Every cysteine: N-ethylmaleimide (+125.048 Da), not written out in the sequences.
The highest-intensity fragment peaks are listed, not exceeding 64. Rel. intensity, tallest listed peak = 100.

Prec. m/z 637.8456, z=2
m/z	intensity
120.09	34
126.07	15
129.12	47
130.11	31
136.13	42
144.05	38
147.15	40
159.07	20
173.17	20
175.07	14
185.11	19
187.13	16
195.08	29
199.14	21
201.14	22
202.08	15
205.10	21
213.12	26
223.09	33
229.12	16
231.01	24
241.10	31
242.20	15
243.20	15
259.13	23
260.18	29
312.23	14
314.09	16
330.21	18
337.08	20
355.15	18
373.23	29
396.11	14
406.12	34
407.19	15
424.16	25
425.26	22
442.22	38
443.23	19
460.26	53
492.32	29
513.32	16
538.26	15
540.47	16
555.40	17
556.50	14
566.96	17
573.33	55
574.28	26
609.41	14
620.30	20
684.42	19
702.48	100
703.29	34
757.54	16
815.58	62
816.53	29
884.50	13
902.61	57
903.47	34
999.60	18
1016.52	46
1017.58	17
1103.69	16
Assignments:
147.15	y1
260.18	y2
702.48	y6
815.58	y7
902.61	y8
1016.52	y9
1103.69	y10
259.13	b2
129.12	y1-H2O
243.20	y2-NH3
999.60	y9-NH3
241.10	b2-H2O
355.15	b3-H2O
442.22	b4-H2O
144.05	a1
231.01	a2
373.23	b3 or y3
460.26	b4 or y4
555.40	y5-H2O or b5-H2O
573.33	y5 or b5
684.42	b6-H2O or y6-H2O
884.50	b8-H2O or y8-H2O
703.29	y6 iso1
816.53	y7 iso1
903.47	y8 iso1
1017.58	y9 iso1
Proposed sequence: [Acetyl]-ESNSLEISLIK 85%; else another sequence or form 15%
Formula: C55H95N13O21
Share of listed intensity explained: 53%
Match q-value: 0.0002
Source protein: NudC domain-containing protein 1 (NUDCD1, Q96RS6)
Taxon: Homo sapiens
Observed mass: 1273.677 Da

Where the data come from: Species in the dataset: Homo sapiens and Mus musculus. The sample: extract: in-gel tryptic digest. enzyme=trypsin. Precursors were fragmented using HCD; instrument: Orbitrap Fusion Lumos. Fragments were measured at unit resolution, so match them within 0.5 m/z.